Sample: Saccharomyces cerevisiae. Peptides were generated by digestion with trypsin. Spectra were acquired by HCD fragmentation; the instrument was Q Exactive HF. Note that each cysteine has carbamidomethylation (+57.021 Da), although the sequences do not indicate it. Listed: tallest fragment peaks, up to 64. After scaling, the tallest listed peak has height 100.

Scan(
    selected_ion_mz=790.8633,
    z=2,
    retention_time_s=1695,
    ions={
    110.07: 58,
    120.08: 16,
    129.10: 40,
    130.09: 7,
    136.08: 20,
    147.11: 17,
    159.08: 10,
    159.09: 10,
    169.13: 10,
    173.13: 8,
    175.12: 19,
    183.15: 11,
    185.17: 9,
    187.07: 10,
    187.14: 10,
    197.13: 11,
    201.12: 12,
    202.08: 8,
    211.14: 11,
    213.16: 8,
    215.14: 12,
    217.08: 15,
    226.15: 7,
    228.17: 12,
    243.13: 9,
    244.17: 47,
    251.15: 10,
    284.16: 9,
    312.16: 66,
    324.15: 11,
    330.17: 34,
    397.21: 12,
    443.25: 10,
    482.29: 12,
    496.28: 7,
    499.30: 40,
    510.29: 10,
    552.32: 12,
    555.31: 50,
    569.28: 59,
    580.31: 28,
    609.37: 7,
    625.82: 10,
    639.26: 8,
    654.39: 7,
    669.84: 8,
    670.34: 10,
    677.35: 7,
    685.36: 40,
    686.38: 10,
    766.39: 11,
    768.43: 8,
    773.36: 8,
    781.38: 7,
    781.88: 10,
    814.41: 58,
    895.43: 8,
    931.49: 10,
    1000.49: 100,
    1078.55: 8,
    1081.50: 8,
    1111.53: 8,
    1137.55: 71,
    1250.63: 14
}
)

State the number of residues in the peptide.
14 residues in total.

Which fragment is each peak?
147.11 is y1 +K; 244.17 is y2 +P; 555.31 is y5 +PVD; 654.39 is y6 +V; 768.43 is y7 +N; 931.49 is y8 +Y; 1078.55 is y9 +F; 187.07 is b2 +DA; 129.10 is y1-H2O; 130.09 is y1-NH3; 226.15 is y2-H2O; 159.08 is a2; 120.08 is imm F; 136.08 is imm Y

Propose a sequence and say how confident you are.
1) DANSDFYNVPVDPK (confident, 99%)

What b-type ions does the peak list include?
b2.

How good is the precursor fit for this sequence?
The error is -2.2 ppm relative to the theoretical m/z of 790.8650.